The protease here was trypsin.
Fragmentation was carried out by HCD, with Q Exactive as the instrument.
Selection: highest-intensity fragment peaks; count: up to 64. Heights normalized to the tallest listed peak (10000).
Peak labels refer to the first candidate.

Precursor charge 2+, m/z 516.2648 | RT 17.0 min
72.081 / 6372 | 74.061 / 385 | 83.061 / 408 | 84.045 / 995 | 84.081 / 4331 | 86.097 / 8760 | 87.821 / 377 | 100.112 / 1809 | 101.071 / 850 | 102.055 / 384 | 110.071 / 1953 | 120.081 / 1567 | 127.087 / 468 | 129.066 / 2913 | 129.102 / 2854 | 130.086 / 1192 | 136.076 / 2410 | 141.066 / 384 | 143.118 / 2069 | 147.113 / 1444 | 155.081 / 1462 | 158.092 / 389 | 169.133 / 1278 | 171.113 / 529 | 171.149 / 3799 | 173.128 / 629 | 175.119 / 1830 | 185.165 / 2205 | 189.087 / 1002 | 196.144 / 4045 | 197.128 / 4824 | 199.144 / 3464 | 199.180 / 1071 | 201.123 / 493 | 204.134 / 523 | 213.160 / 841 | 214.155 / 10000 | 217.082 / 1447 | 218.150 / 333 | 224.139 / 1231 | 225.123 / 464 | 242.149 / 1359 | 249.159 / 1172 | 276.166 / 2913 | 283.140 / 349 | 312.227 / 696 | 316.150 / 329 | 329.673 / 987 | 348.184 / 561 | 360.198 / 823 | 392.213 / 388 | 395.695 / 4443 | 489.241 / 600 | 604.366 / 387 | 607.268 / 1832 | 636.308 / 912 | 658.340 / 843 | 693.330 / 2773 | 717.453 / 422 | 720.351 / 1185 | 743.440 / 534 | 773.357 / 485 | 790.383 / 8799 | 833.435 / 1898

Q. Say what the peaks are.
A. {"175.119": "y1 +R", "360.198": "y3 +NA", "489.241": "y4 +E", "636.308": "y5 +F", "693.330": "y6 +G", "790.383": "y7 +P", "395.695": "y7(2+)", "242.149": "b2 +QI", "158.092": "y1-17", "773.357": "y7-17", "224.139": "b2-18", "225.123": "b2-17", "101.071": "a1", "214.155": "a2", "84.045": "E-18 immonium", "86.097": "L/I immonium", "102.055": "E immonium", "120.081": "F immonium"}

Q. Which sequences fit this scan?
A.
* QIPGFENAR - 90%

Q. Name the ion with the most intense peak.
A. The signal at m/z 214.155 corresponds to a2, namely the first 2 residues (QI), charge 1+, minus CO.

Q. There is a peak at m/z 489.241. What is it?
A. m/z: 489.241 | Ion: y4 | Description: the last 4 residues (ENAR), charge 1+

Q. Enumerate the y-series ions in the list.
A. y1, y3, y4, y5, y6 and y7.